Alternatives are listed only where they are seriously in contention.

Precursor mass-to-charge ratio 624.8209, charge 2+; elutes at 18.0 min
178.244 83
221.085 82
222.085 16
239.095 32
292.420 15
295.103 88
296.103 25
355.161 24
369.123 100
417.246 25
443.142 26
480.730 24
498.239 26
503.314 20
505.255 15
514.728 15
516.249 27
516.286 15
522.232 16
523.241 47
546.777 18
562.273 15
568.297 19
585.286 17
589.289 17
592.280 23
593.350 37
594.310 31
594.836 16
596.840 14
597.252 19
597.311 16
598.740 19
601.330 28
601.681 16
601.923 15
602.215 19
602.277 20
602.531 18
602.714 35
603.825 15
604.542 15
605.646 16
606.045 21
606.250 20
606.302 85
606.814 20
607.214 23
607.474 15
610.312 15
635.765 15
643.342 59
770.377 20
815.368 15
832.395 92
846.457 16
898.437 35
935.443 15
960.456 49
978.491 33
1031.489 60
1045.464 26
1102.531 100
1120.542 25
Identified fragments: [(417.246, "y4"), (643.342, "y6"), (978.491, "y9"), (505.255, "b4"), (606.302, "b5"), (832.395, "b7"), (960.456, "b8"), (480.730, "b8 2+"), (1031.489, "b9"), (516.249, "b9 2+"), (1102.531, "b10"), (815.368, "b7-NH3"), (355.161, "PEQ internal")]
Matches: {"NRFSTPEQAAK": "confident"}
Mods: none
Chemical formula: C53H85N17O18
Monoisotopic mass: 1247.6258 Da
Share of listed intensity explained: 31%
Cleavages seen: 7 of 10
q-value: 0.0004
Source protein: Heterogeneous nuclear ribonucleoprotein L (HNRNPL, P14866)
Neutral mass: 1247.627 Da

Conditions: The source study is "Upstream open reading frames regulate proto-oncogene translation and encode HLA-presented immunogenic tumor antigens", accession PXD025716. Sampled organism(s): Homo sapiens. Sample details: material: CD34-enriched hematopoietic progenitor cells from mobilized blood; clinical group: benign (no hematological malignancy); extract: HLA class I peptides (W6/32 immunoaffinity); method: nano-LC-MS/MS, Orbitrap Fusion Lumos, CID, positive. The peptides went into the measurement without being digested by a protease. Tandem mass spectra were obtained by CID.